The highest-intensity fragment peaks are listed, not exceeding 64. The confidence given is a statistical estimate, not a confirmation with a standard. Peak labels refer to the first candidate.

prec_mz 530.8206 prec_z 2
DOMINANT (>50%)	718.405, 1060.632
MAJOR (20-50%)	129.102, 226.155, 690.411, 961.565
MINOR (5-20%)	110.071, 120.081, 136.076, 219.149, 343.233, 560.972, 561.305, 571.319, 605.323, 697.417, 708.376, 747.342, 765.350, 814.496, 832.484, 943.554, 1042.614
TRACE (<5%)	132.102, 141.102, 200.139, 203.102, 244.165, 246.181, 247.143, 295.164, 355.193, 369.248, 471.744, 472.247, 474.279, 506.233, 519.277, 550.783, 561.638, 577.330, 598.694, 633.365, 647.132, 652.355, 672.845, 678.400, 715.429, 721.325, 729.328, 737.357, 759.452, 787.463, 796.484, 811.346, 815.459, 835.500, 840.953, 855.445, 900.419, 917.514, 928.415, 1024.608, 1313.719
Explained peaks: 120.081 = Imm-F; 219.149 = a2; 246.181 = y2; 247.143 = b2; 343.233 = y3; 474.279 = b4; 577.330 = a5; 605.323 = b5; 690.411 = a6; 718.405 = b6; 787.463 = a7; 814.496 = y7; 815.459 = b7; 943.554 = b8; 1060.632 = parent
Proposed sequence: FVARMIPKV, probability 0.98
Intensity explained: 54% | Source protein: Multifunctional methyltransferase subunit TRM112-like protein (TRMT112, Q9UI30) | Observed mass: 1059.627 Da | Order taken from the database: F1-V2, A3-R4

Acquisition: Sample details: organism: Homo sapiens infected with Mycobacterium bovis BCG; strain: THP-1; material: macrophage-like cells (PMA-differentiated); treatment: infection with BCG-GFP; extract: HLA class I-bound peptides (W6/32 immunoprecipitation); fraction: pooled even HPLC fractions. Undigested sample; no protease applied. Measured on Orbitrap Fusion Lumos.